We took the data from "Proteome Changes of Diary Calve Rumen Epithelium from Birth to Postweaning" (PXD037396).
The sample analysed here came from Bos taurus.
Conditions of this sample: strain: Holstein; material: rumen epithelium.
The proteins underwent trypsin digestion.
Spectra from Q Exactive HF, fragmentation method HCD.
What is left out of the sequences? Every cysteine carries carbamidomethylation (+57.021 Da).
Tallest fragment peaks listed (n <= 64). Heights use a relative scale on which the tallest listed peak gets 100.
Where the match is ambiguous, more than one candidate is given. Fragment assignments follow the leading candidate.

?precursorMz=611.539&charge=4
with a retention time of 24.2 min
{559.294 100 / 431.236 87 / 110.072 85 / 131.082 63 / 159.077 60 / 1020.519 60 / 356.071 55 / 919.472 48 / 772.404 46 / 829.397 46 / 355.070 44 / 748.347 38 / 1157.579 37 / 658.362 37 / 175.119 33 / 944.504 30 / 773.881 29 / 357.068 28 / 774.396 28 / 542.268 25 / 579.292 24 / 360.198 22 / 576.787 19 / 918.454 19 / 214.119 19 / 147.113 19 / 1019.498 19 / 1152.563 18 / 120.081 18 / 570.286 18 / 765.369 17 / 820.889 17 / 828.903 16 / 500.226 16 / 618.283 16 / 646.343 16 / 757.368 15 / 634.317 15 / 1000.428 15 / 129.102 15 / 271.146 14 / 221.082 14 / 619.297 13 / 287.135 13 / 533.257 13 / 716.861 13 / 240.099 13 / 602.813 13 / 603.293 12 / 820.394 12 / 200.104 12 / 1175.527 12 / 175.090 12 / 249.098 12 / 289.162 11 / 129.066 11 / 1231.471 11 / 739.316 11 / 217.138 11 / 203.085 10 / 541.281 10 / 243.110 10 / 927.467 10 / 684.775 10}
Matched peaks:
  147.113 y1+
  533.257 y4+
  646.343 y5+
  774.396 y6+
  944.504 y8+
  129.102 y1-H2O+
  757.368 y6-NH3+
  927.467 y8-NH3+
  240.099 b2-H2O+
  1231.471 b10-H2O+
  684.775 b11-H2O++
  110.072 imm H
Putative IDs:
- EQHMEHQEAEHLGLQLEQEK [90%]
Formula: C102H159N31O37S | Explained intensity: 16% | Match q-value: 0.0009 | Protein: IVL protein (IVL, A6QNU2) | Protein's organism: Bos taurus